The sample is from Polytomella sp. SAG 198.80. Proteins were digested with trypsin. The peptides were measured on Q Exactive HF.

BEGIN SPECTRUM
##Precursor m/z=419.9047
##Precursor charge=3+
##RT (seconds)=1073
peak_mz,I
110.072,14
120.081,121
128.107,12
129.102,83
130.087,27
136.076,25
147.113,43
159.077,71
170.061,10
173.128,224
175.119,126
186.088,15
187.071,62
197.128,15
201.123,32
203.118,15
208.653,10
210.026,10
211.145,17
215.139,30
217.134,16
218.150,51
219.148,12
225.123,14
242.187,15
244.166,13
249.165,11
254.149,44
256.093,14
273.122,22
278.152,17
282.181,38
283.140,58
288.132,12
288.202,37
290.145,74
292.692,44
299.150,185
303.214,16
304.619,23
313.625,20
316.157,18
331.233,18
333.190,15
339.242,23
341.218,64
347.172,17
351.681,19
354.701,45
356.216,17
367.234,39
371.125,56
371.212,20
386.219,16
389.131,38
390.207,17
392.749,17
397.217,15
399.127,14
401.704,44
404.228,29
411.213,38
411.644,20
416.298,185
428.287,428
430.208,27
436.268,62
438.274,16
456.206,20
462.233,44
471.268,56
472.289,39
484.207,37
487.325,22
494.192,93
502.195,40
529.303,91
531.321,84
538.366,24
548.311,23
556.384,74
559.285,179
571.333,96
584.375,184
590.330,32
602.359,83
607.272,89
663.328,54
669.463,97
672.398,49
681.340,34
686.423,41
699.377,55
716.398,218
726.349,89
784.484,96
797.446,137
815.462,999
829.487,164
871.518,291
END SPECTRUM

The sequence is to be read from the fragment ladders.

The precursor appears at m/z 419.9047 with charge 3+; its neutral mass is 1256.692 Da.

Reading from the C-terminal end, the y series starts at water plus a proton (19.018):
y1 147.113: +128.095 = K
y2 218.150: +71.037 = A
y3 331.233: +113.083 = L/I
y4 428.287: +97.054 = P
y5 556.384: +128.097 = K
y6 669.463: +113.079 = L/I
y7 784.484: +115.021 = D
y8 871.518: +87.034 = S
Whole peptide (MH+) minus the last y ion: 386.18 = a gap (residues unknown)

Together the steps give <386.18>SDLKPLAK, with each open stretch written as its mass. L is written for L/I.

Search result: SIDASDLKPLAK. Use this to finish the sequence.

- SIDA: calculated 386.180, observed 386.18
Calculated mass 1256.698 Da; observed 1256.692 Da.

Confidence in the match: 0.99
Peak assignments:
- y1, 147.113
- y2, 218.150
- y3, 331.233
- y4, 428.287
- y5, 556.384
- y6, 669.463
- y7, 784.484
- y7^2, 392.749
- y8, 871.518
- y8^2, 436.268
- y10^2, 529.303
- b2, 201.123
- y1-H2O, 129.102
- y1-NH3, 130.087
- b5-H2O, 456.206
- a2, 173.128
- int(PLA), 282.181
- int(DASD), 389.131